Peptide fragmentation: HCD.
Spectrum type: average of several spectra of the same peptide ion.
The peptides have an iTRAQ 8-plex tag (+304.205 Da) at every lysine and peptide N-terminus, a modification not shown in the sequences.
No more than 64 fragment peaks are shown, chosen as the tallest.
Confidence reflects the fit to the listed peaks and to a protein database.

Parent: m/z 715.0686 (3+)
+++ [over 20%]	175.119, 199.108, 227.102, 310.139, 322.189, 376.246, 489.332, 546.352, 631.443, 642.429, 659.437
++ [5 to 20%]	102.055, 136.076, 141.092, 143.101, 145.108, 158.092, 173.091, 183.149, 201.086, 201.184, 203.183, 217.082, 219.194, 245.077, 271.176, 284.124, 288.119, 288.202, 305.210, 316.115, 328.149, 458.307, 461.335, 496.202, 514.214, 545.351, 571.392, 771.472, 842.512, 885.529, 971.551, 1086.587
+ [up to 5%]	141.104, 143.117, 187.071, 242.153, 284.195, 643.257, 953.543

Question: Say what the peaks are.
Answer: 102.055 = immonium E, 158.092 = y(1)-NH3, 173.091 = TA internal, 175.119 = y(1), 187.071 = AD internal, 199.108 = PE-CO internal, 201.086 = EA internal, 217.082 = DE-CO internal, 227.102 = PE internal, 242.153 = ALG internal, 245.077 = DE internal, 271.176 = y(2)-NH3, 284.195 = LGI internal, 288.119 = TAD internal, 288.202 = y(2), 305.210 = intact tag, 310.139 = PET-H2O internal, 316.115 = ADE internal, 328.149 = PET internal, 376.246 = b(1), 458.307 = y(4), 461.335 = a(2), 489.332 = b(2), 514.214 = PETAD internal, 546.352 = b(3), 571.392 = y(5), 631.443 = a(4), 642.429 = y(6), 643.257 = PETADE internal, 659.437 = b(4), 771.472 = y(7), 842.512 = y(8), 885.529 = b(6), 953.543 = y(9)-H2O, 971.551 = y(9), 1086.587 = y(10)

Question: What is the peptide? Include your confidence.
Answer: ALGIPETADEAEALGIIR
Confidence: 0.99
Lower-ranked matches: n/a